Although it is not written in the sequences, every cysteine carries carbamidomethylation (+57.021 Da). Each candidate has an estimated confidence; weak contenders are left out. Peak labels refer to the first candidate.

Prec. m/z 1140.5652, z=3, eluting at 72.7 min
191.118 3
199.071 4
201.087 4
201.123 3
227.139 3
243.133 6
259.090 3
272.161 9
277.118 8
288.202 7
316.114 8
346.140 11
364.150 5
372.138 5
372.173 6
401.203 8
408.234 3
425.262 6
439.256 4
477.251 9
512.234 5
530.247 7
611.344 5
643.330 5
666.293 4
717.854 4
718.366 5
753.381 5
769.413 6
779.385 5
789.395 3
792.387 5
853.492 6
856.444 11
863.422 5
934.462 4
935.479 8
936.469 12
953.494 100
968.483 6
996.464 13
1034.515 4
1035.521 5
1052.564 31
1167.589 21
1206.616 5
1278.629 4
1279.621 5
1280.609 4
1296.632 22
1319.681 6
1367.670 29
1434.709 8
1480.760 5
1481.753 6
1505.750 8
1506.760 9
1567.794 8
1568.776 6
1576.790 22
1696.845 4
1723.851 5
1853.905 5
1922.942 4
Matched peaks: y2 +LR = 288.202 | y3 +H = 425.262 | y4 +W = 611.344 | y6 +GT = 769.413 | y7 +S = 856.444 | y8 +P = 953.494 | y8^2 = 477.251 | y9 +V = 1052.564 | y10 +D = 1167.589 | y11 +E = 1296.632 | y12 +A = 1367.670 | y13 +L = 1480.760 | y14 +S = 1567.794 | y15 +E = 1696.845 | b3 +SAL = 272.161 | b4 +E = 401.203 | b5 +E = 530.247 | b6 +L = 643.330 | b9 +SEH = 996.464 | b11 +PL = 1206.616 | b12 +L = 1319.681 | b13 +D = 1434.709 | b13^2 = 717.854 | b14 +A = 1505.750 | b14^2 = 753.381 | b15 +A = 1576.790 | b16 +F = 1723.851 | y3-NH3 = 408.234 | y8-H2O = 935.479 | y8-NH3 = 936.469 | y11-H2O = 1278.629 | y11-NH3 = 1279.621 | b5-H2O = 512.234 | internal-AE = 201.087 | internal-LS = 201.123 | internal-LE = 243.133 | internal-EE = 259.090 | internal-FE = 277.118 | internal-AED = 316.114 | internal-FES-H2O = 346.140 | internal-FES = 364.150 | internal-PLLD = 439.256 | y13 isotope = 1481.753 | b14 isotope = 1506.760
Best candidate: SALEELSEHPLLDAAFESLAEDVPSGTWHLR
Certainty: 0.99
Runners-up: -
Modified residues: none
Molecular formula: C152H231N39O51
Error: +1.7 ppm
Cleavages seen: 23 of 30
From protein: Radial spoke head protein 9 homolog (LMXM_32_2500, E9B489)
Protein positions: 242-272
Observed mass: 3418.674 Da

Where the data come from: Origin (species): Leishmania mexicana MHOM/GT/2001/U1103. Conditions of this sample: strain: MHOM/GT/2001/U1103 Cas9 T7; material: flagellar skeletons (axonemes) of promastigotes; genotype: parental (Cas9 T7); extract: detergent- and salt-insoluble flagellar skeleton fraction. The proteins were cleaved with trypsin. Peptides were fragmented with HCD and the spectra were recorded on Q Exactive.